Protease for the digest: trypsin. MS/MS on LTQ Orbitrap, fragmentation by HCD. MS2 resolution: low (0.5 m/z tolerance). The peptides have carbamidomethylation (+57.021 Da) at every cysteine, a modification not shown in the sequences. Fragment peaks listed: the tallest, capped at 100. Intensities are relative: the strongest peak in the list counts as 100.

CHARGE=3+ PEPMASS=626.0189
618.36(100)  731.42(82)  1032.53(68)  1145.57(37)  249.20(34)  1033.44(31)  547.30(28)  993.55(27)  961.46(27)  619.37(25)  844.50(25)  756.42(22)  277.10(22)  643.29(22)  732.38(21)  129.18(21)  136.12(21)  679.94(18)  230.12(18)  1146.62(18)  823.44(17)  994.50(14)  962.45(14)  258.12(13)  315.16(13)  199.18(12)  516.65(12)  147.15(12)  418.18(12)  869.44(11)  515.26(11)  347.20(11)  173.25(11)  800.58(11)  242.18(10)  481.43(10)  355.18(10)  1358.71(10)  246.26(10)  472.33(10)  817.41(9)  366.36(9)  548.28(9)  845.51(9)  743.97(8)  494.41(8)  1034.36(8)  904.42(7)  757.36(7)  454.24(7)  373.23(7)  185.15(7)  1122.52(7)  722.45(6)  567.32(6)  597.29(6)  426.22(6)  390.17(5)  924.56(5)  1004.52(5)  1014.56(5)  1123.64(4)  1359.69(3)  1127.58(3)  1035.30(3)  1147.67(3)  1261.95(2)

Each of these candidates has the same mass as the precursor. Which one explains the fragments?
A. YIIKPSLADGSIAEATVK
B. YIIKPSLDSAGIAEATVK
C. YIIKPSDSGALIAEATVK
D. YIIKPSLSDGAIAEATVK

C. b and y ions matched in the spectrum: 16 for A, 16 for B, 23 for C and 16 for D.

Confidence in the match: 0.99
Annotated peaks: {"y1-H2O": 129.18, "Y immonium": 136.12, "y1": 147.15, "y2": 246.26, "a2": 249.20, "b2": 277.10, "y3": 347.20, "y7++": 366.36, "b3-NH3": 373.23, "b3": 390.17, "y4": 418.18, "b9-H2O++": 472.33, "b9++": 481.43, "b10++": 516.65, "y5": 547.30, "y5 isotope": 548.28, "b5-H2O": 597.29, "y6": 618.36, "y6 isotope": 619.37, "y14++": 679.94, "y7": 731.42, "y7 isotope": 732.38, "y15++": 743.97, "b15-H2O++": 756.42, "y16++": 800.58, "b7": 817.41, "y8": 844.50, "y8 isotope": 845.51, "b8": 904.42, "b9": 961.46, "b9 isotope": 962.45, "b10-H2O": 1014.56, "b10": 1032.53, "b10 isotope": 1033.44, "b11-H2O": 1127.58, "b11": 1145.57, "b11 isotope": 1146.62, "y14": 1358.71, "y14 isotope": 1359.69}